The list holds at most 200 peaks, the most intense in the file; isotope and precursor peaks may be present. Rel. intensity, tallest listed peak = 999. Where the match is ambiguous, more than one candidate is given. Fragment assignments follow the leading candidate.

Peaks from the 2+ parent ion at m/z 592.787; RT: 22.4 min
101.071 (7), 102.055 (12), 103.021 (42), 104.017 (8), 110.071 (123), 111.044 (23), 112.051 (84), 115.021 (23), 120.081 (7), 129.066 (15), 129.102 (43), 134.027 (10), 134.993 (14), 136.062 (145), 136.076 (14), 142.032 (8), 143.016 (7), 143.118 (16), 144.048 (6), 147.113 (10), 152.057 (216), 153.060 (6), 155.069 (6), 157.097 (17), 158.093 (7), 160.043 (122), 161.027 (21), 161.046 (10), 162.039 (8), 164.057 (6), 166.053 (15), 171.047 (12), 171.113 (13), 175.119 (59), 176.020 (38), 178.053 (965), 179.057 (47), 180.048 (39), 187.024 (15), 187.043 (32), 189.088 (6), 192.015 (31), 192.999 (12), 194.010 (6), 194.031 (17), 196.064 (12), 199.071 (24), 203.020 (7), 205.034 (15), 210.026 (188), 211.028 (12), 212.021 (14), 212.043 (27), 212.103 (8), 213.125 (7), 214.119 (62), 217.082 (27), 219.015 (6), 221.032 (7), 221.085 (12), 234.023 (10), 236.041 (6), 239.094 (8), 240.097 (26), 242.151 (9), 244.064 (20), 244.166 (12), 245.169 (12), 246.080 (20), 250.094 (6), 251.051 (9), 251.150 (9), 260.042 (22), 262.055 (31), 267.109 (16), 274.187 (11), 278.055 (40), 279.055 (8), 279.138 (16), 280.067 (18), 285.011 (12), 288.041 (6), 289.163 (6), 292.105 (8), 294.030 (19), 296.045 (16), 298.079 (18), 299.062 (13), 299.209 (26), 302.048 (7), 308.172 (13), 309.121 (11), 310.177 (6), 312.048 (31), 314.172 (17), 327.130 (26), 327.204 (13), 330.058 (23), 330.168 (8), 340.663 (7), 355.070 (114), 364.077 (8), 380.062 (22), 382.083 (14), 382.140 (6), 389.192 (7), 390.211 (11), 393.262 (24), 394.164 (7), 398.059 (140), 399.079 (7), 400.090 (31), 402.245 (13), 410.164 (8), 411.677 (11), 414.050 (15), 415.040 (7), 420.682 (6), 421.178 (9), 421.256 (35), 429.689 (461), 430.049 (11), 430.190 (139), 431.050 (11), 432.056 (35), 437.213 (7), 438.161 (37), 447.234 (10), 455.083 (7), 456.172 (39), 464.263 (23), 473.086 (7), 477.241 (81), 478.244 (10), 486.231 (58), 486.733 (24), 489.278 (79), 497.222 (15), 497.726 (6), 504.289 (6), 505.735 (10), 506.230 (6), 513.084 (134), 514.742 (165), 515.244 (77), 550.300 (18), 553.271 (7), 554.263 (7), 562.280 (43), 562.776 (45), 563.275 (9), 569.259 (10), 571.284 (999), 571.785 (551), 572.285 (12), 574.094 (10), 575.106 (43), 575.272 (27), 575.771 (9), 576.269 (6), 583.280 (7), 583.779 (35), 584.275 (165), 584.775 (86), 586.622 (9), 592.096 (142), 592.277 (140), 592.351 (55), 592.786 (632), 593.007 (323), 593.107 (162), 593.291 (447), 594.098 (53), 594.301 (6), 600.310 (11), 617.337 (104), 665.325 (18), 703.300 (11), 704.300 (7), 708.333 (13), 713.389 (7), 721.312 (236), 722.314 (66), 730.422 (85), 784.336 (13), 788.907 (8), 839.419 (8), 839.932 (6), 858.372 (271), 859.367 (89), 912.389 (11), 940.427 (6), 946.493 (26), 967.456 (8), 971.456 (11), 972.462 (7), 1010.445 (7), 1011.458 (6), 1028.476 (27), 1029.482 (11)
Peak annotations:
y1 +R 175.119
y2 +N 289.163
y3 +T 390.211
y4 +S 477.241
y6 +ED 721.312
y7 +H 858.372
y7++ 429.689
y8 +I 971.456
y8++ 486.231
y9 +G 1028.476
y9++ 514.742
b1 +[Carbamyl]-L 157.097
b2 +G 214.119
b3 +I 327.204
b4 +H 464.263
b6 +ED 708.333
b9 +STN 1010.445
b9++ 505.735
y1-NH3 158.093
y6-H2O 703.300
y7-H2O++ 420.682
y7-NH3++ 421.178
y9-NH3++ 506.230
b9-NH3++ 497.222
a1 129.102
a3 299.209
precursor-H2O++ 583.779
precursor-NH3++ 584.275
precursor++ 592.786
internal GIH 308.172
internal GIHE 437.213
imm(E) 102.055
imm(H) 110.071
y7++ M+1 430.190
y4 M+1 478.244
y8++ M+1 486.733
b9-NH3++ M+1 497.726
y9++ M+1 515.244
precursor-NH3++ M+1 584.775
precursor++ M+1 593.291
y6-H2O M+1 704.300
y6 M+1 722.314
y8 M+1 972.462
y9 M+1 1029.482
Candidates:
1. [Carbamyl]-LGIHEDSTNR (very likely, 85%)
Mods: carbamylation on the N-terminus | Bond coverage: 8 of 9 | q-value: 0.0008 | Protein's organism: Homo sapiens | Neutral mass: 1183.559 Da

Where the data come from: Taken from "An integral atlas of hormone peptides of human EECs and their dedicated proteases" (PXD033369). The sample is from Homo sapiens. The proteins underwent trypsin digestion. The mass spectrometer used for acquisition was Orbitrap Exploris 480.